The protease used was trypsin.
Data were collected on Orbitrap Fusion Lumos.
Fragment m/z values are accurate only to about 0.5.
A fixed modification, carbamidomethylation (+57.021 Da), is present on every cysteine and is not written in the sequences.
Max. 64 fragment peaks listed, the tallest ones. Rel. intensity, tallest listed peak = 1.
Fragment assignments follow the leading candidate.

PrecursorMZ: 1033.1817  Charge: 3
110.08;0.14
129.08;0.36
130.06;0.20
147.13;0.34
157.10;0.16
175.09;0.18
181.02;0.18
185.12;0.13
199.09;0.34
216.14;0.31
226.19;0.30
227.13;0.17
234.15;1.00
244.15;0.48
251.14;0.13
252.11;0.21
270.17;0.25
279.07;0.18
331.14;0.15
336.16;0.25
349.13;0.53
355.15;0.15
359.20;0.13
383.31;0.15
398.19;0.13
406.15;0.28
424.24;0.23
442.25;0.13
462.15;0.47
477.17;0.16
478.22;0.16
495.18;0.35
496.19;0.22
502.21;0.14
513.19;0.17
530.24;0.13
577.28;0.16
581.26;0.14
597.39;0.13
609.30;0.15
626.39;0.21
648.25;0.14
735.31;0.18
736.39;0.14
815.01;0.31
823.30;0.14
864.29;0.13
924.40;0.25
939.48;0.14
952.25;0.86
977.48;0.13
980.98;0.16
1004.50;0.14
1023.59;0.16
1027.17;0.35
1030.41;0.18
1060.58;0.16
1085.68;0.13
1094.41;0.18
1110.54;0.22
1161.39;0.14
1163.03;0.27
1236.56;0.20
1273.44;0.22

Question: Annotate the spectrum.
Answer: 147.13 y_1 +K; 234.15 y_2 +S; 349.13 y_3 +D; 175.09 y_3²⁺; 462.15 y_4 +I; 577.28 y_5 +D; 648.25 y_6 +A; 977.48 y_9 +LES; 815.01 y_15²⁺; 980.98 y_18²⁺ +CGD; 1030.41 y_19²⁺ +V; 1094.41 y_20²⁺ +Q; 1163.03 y_21²⁺ +H; 1236.56 y_22²⁺ +F; 952.25 y_26³⁺; 244.15 b_2 +EN; 442.25 b_4 +PT; 513.19 b_5 +A; 626.39 b_6 +L; 1004.50 b_18²⁺; 129.08 y_1-H2O; 331.14 y_3-H2O; 1085.68 y_20-H2O²⁺; 226.19 b_2-H2O; 424.24 b_4-H2O; 495.18 b_5-H2O; 609.30 b_6-NH3; 216.14 a_2; 735.31 y_7 or b_13²⁺; 1027.17 p-H2O³⁺; 110.08 H immonium

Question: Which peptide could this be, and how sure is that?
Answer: ENPTALFHQVCGDRPATLLLESADIDSK (prob. 99%)

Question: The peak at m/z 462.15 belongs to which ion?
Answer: You are looking at y_4 at m/z 462.15, which corresponds to the last 4 residues (IDSK), charge 1+.

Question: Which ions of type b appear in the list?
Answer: b2, b4, b5, b6 and b18.